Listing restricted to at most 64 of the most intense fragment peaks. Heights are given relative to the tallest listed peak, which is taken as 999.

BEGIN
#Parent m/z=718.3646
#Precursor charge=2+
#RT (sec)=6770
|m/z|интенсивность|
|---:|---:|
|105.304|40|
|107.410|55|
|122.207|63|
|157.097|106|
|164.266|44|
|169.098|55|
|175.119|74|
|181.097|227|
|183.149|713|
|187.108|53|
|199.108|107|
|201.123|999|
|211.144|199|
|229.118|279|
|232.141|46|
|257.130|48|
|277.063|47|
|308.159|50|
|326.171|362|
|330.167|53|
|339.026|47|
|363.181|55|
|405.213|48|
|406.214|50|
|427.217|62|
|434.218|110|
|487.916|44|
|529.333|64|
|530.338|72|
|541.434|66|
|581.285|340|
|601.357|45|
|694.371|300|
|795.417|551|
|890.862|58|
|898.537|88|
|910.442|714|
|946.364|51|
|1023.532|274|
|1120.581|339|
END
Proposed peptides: {"DLSPIDTLFAMGR": "very high"}
Molecular formula: C63H102N16O20S | Error: -2.1 ppm | Bonds covered: 11 of 12 | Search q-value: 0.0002 | From protein: 5-methyltetrahydropteroyltriglutamate--homocysteine methyltransferase (MET6, P05694) | Location: 87-99 | Taxon: Saccharomyces cerevisiae | Cleavage: one end was not made by the enzyme | Order taken from the database: D1-L2
Fragment matches:
a2: 201.123
y8: 910.442
int PI-CO: 183.149
y7: 795.417
int PID: 326.171
y5: 581.285
y10: 1120.581
y6: 694.371
b2: 229.118
y9: 1023.532
int PI: 211.144
y4: 434.218
y1: 175.119
int PIDT: 427.217
y3: 363.181
int IDT: 330.167
y2: 232.141

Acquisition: Taxon: Saccharomyces cerevisiae. Conditions of this sample: medium: YPD. Digestion of the proteins employed trypsin. The instrument was Q Exactive HF.